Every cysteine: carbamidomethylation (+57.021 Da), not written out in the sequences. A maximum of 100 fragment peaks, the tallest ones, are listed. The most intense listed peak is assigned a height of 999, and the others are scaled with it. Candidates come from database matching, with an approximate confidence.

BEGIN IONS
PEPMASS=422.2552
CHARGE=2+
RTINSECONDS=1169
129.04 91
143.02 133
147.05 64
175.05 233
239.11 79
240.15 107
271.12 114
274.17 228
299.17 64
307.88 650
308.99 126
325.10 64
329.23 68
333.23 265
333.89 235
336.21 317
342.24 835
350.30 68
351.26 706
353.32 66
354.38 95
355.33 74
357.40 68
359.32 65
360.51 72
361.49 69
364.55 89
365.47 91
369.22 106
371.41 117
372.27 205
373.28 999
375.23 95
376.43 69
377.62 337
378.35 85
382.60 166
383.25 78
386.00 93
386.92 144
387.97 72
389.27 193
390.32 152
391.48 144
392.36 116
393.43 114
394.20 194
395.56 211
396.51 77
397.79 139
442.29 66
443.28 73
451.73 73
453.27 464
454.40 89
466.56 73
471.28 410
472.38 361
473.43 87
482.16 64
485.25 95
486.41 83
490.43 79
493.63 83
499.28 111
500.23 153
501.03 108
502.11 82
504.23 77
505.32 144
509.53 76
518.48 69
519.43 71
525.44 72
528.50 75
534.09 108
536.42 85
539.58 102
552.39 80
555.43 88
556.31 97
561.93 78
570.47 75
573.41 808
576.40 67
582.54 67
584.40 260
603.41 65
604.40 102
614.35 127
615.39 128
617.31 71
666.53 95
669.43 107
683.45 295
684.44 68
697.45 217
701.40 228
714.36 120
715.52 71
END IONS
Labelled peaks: 175.05 (y1), 274.17 (y2), 373.28 (y3), 472.38 (y4), 573.41 (y5), 701.40 (y6), 351.26 (y6^2+), 386.92 (y7^2+), 143.02 (b2), 271.12 (b3), 372.27 (b4), 471.28 (b5), 570.47 (b6), 669.43 (b7), 683.45 (y6-H2O), 453.27 (b5-H2O), 443.28 (a5), 454.40 (b5-H2O isotope), 473.43 (y4 isotope)
Best match: AAQTVVVR, very strong, 99%
Calculated monoisotopic mass: 842.4974 Da
Bond coverage: 7 of 7
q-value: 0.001
Protein's organism: Mus musculus
Order not fixed by the main ion series: none

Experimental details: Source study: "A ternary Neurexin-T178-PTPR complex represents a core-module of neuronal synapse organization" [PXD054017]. Species listed for the study: Mus musculus and Rattus norvegicus. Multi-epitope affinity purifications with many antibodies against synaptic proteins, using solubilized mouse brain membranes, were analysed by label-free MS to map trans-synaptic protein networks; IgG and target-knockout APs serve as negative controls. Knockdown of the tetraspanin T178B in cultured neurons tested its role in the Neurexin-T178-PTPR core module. Recorded for this sample: material: brain membrane fraction; genotype: NRX3 knockout; treatment: affinity purification with anti-NRX3; method: Orbitrap Elite, CID top10. Proteins were cut into peptides with trypsin. The data were collected using CID fragmentation. Fragments were measured at unit resolution, so match them within 0.5 m/z.